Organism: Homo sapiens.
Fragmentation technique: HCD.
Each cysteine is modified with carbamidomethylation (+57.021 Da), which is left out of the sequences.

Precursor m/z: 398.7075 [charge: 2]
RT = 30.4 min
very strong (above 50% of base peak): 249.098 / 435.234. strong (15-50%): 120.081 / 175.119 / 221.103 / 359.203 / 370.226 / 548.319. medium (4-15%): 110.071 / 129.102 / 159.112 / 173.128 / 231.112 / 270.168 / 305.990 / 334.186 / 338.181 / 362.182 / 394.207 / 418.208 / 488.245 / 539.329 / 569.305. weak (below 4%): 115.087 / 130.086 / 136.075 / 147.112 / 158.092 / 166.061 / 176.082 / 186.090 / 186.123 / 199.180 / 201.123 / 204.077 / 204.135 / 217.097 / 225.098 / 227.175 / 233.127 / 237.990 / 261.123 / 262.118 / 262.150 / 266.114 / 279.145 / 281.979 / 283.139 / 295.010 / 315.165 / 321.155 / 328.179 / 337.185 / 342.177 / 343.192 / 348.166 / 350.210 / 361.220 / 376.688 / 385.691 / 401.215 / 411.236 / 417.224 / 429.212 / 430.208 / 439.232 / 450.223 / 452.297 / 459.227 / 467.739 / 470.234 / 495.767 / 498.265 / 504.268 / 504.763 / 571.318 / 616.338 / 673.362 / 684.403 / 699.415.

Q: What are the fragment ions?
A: y1 +R at 175.12; y2 +Y at 338.18; y3 +P at 435.23; y4 +I at 548.32; y5++ +H at 343.19; b2 +(pyro)-QH at 249.10; b3 +I at 362.18; y1-NH3 at 158.09; y2-NH3 at 321.16; y3-H2O at 417.22; y3-NH3 at 418.21; a2 at 221.10; a3 at 334.19; int. PY-CO at 233.13; int. PY at 261.12; imm(H) at 110.07; imm(Y) at 136.08

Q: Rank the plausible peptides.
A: (pyro)-QHIPYR
Confidence: 99%
Alternative assignments: -

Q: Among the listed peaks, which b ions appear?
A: b2 and b3.